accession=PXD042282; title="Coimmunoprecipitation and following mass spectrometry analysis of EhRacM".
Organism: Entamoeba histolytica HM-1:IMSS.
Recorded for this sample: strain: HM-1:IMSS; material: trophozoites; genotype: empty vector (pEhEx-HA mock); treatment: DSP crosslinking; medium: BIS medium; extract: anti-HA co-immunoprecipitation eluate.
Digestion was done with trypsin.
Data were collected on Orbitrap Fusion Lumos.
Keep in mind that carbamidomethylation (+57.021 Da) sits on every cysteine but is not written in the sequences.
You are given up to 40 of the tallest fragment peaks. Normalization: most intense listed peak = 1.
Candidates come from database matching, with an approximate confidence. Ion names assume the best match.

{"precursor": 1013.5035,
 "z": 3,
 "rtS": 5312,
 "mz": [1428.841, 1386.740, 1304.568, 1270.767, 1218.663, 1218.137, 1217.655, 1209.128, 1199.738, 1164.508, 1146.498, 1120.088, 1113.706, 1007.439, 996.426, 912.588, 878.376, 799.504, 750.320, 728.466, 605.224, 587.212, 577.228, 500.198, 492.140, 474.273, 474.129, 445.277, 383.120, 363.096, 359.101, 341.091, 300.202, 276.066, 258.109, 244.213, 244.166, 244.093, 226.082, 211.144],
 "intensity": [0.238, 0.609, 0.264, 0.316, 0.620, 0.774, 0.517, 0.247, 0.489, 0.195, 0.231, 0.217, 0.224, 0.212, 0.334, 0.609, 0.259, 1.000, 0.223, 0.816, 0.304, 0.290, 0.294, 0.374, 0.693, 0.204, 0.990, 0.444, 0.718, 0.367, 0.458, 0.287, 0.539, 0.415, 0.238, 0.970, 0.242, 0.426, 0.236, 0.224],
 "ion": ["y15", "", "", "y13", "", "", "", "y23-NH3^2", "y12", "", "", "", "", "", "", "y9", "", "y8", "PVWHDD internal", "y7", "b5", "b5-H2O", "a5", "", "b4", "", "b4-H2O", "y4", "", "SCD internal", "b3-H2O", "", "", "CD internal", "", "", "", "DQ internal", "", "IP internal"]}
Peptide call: ESCDIPVWHDDQQGTASVTLAGLLNALK
Assignment confidence: 0.90
Modified residues: only the fixed ones; Theoretical neutral mass: 3037.4815 Da; Precursor error: +2.4 ppm; Explained intensity: 52%; Bond coverage: 9 of 27; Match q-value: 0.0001; Measured neutral mass: 3037.489 Da